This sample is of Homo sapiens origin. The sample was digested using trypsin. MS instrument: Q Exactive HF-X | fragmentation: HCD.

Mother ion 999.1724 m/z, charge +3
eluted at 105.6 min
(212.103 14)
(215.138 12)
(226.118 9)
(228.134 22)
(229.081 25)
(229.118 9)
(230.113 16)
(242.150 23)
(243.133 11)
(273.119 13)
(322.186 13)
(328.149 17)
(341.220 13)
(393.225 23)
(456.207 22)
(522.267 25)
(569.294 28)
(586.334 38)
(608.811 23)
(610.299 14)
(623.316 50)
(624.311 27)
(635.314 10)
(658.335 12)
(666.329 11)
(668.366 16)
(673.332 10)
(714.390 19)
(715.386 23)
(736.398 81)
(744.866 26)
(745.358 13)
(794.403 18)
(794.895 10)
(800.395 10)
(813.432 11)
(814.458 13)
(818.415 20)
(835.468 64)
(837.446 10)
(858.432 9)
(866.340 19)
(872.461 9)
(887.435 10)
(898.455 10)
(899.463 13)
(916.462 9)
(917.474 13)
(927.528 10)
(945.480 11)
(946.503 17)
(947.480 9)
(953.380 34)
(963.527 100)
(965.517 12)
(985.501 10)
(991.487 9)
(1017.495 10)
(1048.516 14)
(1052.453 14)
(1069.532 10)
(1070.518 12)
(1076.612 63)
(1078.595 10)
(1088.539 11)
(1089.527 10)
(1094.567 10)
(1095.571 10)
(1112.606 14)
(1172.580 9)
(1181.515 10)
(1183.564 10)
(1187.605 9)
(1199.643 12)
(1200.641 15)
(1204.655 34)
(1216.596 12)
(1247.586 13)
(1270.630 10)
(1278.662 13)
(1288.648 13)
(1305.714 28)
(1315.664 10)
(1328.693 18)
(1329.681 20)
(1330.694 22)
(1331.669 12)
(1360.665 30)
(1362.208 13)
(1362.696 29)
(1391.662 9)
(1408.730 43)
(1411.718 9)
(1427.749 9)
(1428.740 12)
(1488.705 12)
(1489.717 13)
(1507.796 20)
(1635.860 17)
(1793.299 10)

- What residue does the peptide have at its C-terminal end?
  R = arginine.

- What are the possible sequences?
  {"SANPAM[+15.9949]QLDRFIQVCTQLQVLTEAFR": "secure, 99%"}

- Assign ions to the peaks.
  963.527 -> y8 | 736.398 -> y6 | 835.468 -> y7 | 1076.612 -> y9 | 623.316 -> y5 | 1408.730 -> y12 | 1204.655 -> y10 | 1360.665 -> b12 | 1305.714 -> y11 | 744.866 -> b13²⁺ | 522.267 -> y4 | 393.225 -> y3 | 242.150 -> internal-QL | 228.134 -> internal-QV | 1507.796 -> y13 | 794.403 -> b14²⁺ | 1635.860 -> y14 | 946.503 -> y8-NH3 | 230.113 -> internal-TQ | 212.103 -> internal-NP | 341.220 -> internal-IQV | 273.119 -> b3 | 322.186 -> y2 | 1247.586 -> b11 | 1362.208 -> y23²⁺ | 215.138 -> internal-LT | 887.435 -> b16-H2O²⁺ | 229.118 -> internal-LD

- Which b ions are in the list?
  b3, b11, b12, b13 and b14.

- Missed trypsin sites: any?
  Yes: after R10 (1 in all).

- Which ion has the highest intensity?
  m/z 963.527 is due to y8, that is, the last 8 residues (QVLTEAFR), charge 1+.

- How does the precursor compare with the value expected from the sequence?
  Theory gives m/z 999.1758; the error is then -3.4 ppm.